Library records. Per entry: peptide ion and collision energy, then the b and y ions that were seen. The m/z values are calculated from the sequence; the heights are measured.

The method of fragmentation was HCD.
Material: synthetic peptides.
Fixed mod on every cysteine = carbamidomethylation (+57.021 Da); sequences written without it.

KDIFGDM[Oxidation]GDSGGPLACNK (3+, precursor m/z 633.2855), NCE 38
147.113: 117 <y1>, 244.129: 432 <b2>, 261.156: 406 <y2>, 351.684: 421 <y6²⁺>, 357.213: 278 <b3>, 380.195: 60 <y7²⁺>, 421.186: 713 <y3>, 492.223: 999 <y4>
504.282: 231 <b4>, 561.303: 75 <b5>, 605.308: 451 <y5>, 676.330: 400 <b6>, 702.360: 525 <y6>, 759.382: 303 <y7>, 816.403: 341 <y8>, 823.365: 26 <b7>
903.435: 214 <y9>, 995.414: 40 <b9>, 1018.462: 29 <y10>, 1075.484: 99 <y11>, 1196.489: 82 <b12>

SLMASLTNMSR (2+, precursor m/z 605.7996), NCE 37
175.119: 185 <y1>, 201.123: 719 <b2>, 262.151: 71 <y2>, 332.164: 154 <b3>, 393.191: 77 <y3>, 403.201: 30 <b4>, 507.234: 168 <y4>, 608.282: 513 <y5>
721.366: 300 <y6>, 808.398: 967 <y7>, 879.435: 999 <y8>, 1010.476: 626 <y9>

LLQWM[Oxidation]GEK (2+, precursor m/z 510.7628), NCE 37
147.113: 493 <y1>, 227.175: 477 <b2>, 276.155: 171 <y2>, 333.177: 872 <y3>, 355.234: 125 <b3>, 480.212: 664 <y4>, 666.292: 999 <y5>, 794.350: 607 <y6>
907.434: 361 <y7>

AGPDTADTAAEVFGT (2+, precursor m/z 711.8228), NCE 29
120.066: 289 <y1>, 177.087: 348 <y2>, 226.119: 59 <b3>, 324.155: 393 <y3>, 341.146: 217 <b4>, 423.224: 65 <y4>, 442.193: 229 <b5>, 513.230: 205 <b6>
552.266: 56 <y5>, 628.257: 210 <b7>, 694.341: 122 <y7>, 729.305: 153 <b8>, 800.342: 322 <b9>, 871.379: 351 <b10>, 1000.422: 999 <b11>, 1099.490: 556 <b12>
1246.559: 51 <b13>

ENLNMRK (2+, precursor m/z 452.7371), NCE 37
147.113: 275 <y1>, 244.093: 128 <b2>, 303.214: 80 <y2>, 434.254: 343 <y3>, 548.297: 999 <y4>, 661.381: 504 <y5>, 775.424: 102 <y6>